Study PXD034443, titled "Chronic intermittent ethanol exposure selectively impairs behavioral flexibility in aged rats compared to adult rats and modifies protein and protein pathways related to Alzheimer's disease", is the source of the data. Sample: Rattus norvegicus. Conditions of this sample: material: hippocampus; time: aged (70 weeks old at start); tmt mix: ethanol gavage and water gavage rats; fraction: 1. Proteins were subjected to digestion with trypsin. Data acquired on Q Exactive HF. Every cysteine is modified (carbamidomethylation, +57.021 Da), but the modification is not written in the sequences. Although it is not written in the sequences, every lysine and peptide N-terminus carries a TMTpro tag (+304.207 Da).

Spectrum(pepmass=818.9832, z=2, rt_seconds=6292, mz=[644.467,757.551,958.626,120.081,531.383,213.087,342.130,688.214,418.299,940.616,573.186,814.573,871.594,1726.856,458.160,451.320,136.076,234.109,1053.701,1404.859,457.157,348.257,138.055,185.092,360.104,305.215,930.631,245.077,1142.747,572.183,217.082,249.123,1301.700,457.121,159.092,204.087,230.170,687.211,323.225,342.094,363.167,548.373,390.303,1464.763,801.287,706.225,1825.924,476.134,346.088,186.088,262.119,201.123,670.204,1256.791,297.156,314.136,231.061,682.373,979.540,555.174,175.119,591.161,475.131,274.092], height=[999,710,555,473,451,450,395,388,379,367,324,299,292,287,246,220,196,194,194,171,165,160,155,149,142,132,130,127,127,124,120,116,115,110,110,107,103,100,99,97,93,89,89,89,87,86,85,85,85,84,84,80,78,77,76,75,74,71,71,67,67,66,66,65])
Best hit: ILIIGGSIANFTN 99%
Chemical formula: C69[13C]7H126N16[15N]2O21; Calculated mass: 1635.9520 Da; Precursor error: -0.1 ppm; Bonds covered: 10 of 12; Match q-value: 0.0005; Organism: Rattus norvegicus; Cleavage: one end was not made by the enzyme
Labelled peaks: 234.109: y2; 418.299: b1; 531.383: b2; 644.467: b3; 757.551: b4; 814.573: b5; 871.594: b6; 958.626: b7; 1142.747: b9; 1256.791: b10; 217.082: y2-NH3; 363.167: y3-H2O; 940.616: b7-H2O; 1053.701: b8-H2O; 390.303: a1; 930.631: a7; 186.088: internal AN; 201.123: internal SI; 249.123: internal FT; 262.119: internal NF; 120.081: Imm-F; 305.215: tag ion